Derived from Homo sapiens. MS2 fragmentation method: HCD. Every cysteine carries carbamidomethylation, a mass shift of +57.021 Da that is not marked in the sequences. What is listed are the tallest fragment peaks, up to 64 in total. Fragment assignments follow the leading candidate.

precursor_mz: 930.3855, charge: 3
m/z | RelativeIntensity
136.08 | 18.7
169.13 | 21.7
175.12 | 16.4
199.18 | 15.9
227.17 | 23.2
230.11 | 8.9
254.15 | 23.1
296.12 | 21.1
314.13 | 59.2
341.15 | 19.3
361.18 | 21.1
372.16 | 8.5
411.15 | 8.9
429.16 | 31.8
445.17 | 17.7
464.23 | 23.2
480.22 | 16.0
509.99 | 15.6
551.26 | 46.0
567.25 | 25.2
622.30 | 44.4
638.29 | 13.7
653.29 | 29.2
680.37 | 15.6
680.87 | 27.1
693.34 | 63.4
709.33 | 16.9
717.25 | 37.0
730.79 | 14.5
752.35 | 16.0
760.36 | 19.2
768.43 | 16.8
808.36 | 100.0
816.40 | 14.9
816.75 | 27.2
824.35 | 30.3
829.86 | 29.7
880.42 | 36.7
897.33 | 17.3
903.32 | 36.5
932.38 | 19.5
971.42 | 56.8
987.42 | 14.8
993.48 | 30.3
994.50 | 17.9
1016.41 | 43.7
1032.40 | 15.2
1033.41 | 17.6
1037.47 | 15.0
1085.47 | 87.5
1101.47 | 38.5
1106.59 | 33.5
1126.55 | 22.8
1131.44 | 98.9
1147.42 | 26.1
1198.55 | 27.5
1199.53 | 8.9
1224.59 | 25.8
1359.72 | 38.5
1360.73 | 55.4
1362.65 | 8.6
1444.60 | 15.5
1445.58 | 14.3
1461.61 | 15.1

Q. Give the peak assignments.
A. 175.12 (y1); 464.23 (y4); 551.26 (y5); 622.30 (y6); 693.34 (y7); 808.36 (y8); 971.42 (y9); 1085.47 (y10); 1198.55 (y11); 829.86 (y15++); 372.16 (b3); 717.25 (b6); 903.32 (b7); 1016.41 (b8); 1131.44 (b9); 230.11 (internal AAS); 296.12 (internal DPT-H2O); 314.13 (internal DPT); 429.16 (internal DPTD); 136.08 (Imm-Y)

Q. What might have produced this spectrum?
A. YAHDDDWIDPTDM[Oxidation]LNYDAASGTMR, probability 99%

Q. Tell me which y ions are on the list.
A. y1, y4, y5, y6, y7, y8, y9, y10, y11 and y15.

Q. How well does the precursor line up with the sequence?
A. Since the calculated m/z is 930.3866, the error works out to -1.2 ppm.